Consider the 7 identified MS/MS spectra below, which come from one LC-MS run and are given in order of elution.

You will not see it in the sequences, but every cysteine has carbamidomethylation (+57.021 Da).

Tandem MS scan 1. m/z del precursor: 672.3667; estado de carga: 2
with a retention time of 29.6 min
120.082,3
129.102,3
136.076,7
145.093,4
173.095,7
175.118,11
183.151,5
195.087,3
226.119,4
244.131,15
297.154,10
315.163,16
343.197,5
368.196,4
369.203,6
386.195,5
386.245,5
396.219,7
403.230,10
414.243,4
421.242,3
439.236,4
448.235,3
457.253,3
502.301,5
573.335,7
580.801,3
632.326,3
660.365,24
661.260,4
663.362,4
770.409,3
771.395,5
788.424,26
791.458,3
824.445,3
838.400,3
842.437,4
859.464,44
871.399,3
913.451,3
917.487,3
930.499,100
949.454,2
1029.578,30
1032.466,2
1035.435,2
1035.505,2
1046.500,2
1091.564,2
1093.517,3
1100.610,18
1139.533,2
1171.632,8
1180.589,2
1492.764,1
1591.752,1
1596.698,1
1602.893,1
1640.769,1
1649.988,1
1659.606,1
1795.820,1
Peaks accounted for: 175.118 y1, 403.230 y3, 502.301 y4, 573.335 y5, 660.365 y6, 788.424 y7, 859.464 y8, 930.499 y9, 1029.578 y10, 1100.610 y11, 1171.632 y12, 173.095 b2, 244.131 b3, 315.163 b4, 771.395 b9, 842.437 b10, 770.409 y7-H2O, 226.119 b3-H2O, 297.154 b4-H2O, 396.219 b5-H2O, 663.362 precursor-H2O²⁺
Proposed peptide: TAAAVAAQSAVLDR [99%]
Mods: none
Calculated mass: 1342.7205 Da
Order not shown by the fragments: T1-A2, L12-D13

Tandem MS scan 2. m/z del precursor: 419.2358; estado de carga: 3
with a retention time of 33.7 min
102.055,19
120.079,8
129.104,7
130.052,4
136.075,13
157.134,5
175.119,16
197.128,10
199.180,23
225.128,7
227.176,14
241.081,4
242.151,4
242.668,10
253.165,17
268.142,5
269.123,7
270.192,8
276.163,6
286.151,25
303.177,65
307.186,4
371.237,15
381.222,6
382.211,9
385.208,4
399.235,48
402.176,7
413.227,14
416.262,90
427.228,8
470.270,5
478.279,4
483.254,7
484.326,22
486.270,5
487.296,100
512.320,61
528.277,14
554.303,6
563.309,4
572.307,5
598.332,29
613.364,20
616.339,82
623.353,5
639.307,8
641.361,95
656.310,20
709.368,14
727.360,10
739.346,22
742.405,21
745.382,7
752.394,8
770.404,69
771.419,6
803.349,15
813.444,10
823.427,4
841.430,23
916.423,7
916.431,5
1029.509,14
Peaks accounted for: 175.119 y1, 276.163 y2, 413.227 y3, 656.310 y5, 803.349 y6, 402.176 y6²⁺, 916.431 y7, 1029.509 y8, 227.176 b2, 739.346 y6-CH4SO, 199.180 a2
Proposed peptide: LLLLM[Oxidation]QDHTR [90%]
Mods: oxidation on M5
Calculated mass: 1254.6754 Da
Order not shown by the fragments: Q6-D7

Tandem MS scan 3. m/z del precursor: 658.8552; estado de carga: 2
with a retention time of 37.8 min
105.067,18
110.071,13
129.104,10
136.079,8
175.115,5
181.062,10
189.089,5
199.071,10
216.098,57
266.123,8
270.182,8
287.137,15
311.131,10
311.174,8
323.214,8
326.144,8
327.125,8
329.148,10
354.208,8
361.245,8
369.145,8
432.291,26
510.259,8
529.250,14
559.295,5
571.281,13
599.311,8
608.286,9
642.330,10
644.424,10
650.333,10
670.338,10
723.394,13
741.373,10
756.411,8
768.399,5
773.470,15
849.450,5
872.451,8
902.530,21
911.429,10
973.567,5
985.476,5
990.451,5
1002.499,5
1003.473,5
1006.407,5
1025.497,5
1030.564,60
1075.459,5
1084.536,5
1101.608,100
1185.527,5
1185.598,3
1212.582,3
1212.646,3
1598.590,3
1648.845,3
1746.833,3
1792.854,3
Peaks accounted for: 361.245 y3, 644.424 y6, 773.470 y7, 902.530 y8, 973.567 y9, 1030.564 y10, 1101.608 y11, 216.098 b2, 287.137 b3, 129.104 y1-H2O, 1212.646 y12-NH3, 199.071 b2-NH3, 326.144 b4-H2O, 327.125 b4-NH3, 650.333 precursor-NH3²⁺, 329.148 internal-AGAE
Proposed peptide: SQAGAEELVAITK [99%]
Mods: none
Calculated mass: 1315.6983 Da
Order not shown by the fragments: S1-Q2, L8-A10, I11-K13

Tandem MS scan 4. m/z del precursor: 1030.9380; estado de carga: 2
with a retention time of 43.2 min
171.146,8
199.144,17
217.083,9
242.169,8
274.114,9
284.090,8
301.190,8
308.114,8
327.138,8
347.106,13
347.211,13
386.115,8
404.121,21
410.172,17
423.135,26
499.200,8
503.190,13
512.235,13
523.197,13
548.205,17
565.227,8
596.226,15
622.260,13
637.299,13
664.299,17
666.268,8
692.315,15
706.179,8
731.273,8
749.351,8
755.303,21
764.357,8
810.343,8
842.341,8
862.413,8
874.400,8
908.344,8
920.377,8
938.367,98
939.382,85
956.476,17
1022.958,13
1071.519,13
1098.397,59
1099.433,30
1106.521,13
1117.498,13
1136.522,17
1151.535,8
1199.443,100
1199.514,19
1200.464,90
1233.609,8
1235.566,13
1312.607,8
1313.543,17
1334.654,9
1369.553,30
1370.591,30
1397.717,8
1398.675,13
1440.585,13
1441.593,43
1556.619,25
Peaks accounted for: 596.226 y4, 938.367 y8, 1098.397 y9, 1199.443 y10, 1369.553 y12, 1440.585 y13, 199.144 b2, 692.315 b6, 862.413 b8, 920.377 y8-H2O, 171.146 a2, 404.121 internal-CDAG
Proposed peptide: VVFCDAGITCPSGTTCCR [90%]
Mods: only the fixed ones
Calculated mass: 2059.8584 Da
Order not shown by the fragments: F3-D5, G7-I8, P11-T14, T15-R18

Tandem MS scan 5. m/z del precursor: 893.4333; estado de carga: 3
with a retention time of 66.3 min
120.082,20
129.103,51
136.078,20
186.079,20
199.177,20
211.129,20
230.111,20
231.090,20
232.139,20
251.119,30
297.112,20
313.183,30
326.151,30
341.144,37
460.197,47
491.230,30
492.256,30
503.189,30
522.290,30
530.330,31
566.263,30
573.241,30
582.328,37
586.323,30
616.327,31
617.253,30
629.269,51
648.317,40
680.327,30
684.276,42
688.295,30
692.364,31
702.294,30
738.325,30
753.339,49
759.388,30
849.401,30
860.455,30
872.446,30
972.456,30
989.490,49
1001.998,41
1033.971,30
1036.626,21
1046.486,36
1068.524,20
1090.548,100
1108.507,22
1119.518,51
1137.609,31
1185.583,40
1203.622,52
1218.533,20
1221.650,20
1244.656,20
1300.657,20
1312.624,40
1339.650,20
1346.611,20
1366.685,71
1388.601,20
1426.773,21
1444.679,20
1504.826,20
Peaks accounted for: 530.330 y4, 759.388 y6, 860.455 y7, 989.490 y8, 1090.548 y9, 1203.622 y10, 1366.685 y11, 1312.624 b12, 972.456 y8-NH3, 1339.650 precursor²⁺, 136.078 immonium Y
Proposed peptide: GNCNVHVYTGPLYLTETNDELIR [90%]
Mods: only the fixed ones
Calculated mass: 2677.2806 Da
Order not shown by the fragments: G1-L12, N18-D19, E20-R23

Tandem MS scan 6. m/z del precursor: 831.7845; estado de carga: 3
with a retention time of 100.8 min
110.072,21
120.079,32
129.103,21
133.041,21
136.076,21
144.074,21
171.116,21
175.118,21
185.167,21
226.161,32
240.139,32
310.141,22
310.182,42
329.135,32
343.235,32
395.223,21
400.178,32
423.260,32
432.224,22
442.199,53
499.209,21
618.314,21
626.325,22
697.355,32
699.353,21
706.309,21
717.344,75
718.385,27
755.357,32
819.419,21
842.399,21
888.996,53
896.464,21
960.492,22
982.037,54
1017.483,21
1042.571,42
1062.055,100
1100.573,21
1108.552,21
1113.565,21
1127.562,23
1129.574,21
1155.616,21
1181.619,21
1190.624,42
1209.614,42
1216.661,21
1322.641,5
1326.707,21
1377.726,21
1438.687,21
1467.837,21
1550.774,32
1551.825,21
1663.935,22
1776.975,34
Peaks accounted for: 310.182 y2, 423.260 y3, 1108.552 y9, 1209.614 y10, 718.385 y12²⁺, 1776.975 y15, 888.996 y15²⁺, 982.037 y17²⁺, 1062.055 y18²⁺, 1190.624 y21²⁺, 171.116 b2, 717.344 b7, 129.103 y1-H2O, 1181.619 y21-H2O²⁺, 699.353 b7-H2O, 133.041 immonium C(cam), 136.076 immonium Y
Proposed peptide: IGTVCSVLIDILTNRSEAQLYK [90%]
Mods: only the fixed ones
Calculated mass: 2492.3309 Da
Order not shown by the fragments: T3-V4, S6-V7, L8-D10, N14-Q19, Y21-K22

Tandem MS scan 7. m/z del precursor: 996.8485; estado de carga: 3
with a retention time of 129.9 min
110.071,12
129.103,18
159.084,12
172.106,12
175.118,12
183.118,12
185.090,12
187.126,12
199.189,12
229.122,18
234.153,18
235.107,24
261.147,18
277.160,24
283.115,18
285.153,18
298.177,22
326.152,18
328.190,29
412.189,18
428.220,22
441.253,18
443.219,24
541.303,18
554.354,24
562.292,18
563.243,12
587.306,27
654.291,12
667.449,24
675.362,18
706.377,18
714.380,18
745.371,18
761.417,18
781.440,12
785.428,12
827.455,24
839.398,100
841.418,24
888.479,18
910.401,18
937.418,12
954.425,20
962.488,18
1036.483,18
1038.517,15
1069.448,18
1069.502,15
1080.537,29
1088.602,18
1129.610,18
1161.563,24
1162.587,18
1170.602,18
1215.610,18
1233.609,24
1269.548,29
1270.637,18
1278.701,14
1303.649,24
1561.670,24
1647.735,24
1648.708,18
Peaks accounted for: 175.118 y1, 839.398 y7, 954.425 y8, 1069.448 y9, 1647.735 y15, 1161.563 y21²⁺, 229.122 b2, 328.190 b3, 554.354 b5, 667.449 b6, 937.418 y8-NH3, 110.071 immonium H
Proposed peptide: DLVILLFETALLSSGFSLDDPQTHSNR [90%]
Mods: none
Calculated mass: 2987.5240 Da
Order not shown by the fragments: D1-L2, F7-L12, S13-L18, P21-N26

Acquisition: Organism(s): Cyprinus carpio. Protease used: trypsin. The instrument used was TripleTOF 5600.